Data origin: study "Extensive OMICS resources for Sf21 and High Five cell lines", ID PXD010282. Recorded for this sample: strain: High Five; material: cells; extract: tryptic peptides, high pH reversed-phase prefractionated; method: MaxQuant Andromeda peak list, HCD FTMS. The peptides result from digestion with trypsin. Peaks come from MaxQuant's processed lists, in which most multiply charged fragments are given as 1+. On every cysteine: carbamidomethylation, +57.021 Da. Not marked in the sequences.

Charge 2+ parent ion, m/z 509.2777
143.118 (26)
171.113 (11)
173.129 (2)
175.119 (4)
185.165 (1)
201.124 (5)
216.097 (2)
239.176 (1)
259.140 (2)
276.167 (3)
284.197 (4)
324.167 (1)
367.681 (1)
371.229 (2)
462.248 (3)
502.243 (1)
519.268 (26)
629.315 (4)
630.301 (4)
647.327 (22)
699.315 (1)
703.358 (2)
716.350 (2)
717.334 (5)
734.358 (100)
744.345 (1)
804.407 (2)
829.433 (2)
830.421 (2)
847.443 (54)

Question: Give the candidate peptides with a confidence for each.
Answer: GIISQGWTR (99%)

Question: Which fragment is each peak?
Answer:
- 175.119: y1 +R
- 276.167: y2 +T
- 462.248: y3 +W
- 519.268: y4 +G
- 647.327: y5 +Q
- 324.167: y5^2
- 734.358: y6 +S
- 367.681: y6^2
- 847.443: y7 +I
- 171.113: b2 +GI
- 284.197: b3 +I
- 371.229: b4 +S
- 259.140: y2-NH3
- 502.243: y4-NH3
- 629.315: y5-H2O
- 630.301: y5-NH3
- 716.350: y6-H2O
- 717.334: y6-NH3
- 829.433: y7-H2O
- 830.421: y7-NH3
- 143.118: a2
- 173.129: int(IS-CO)
- 201.124: int(IS)
- 216.097: int(SQ)

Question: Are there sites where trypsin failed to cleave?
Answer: Missed sites: 0.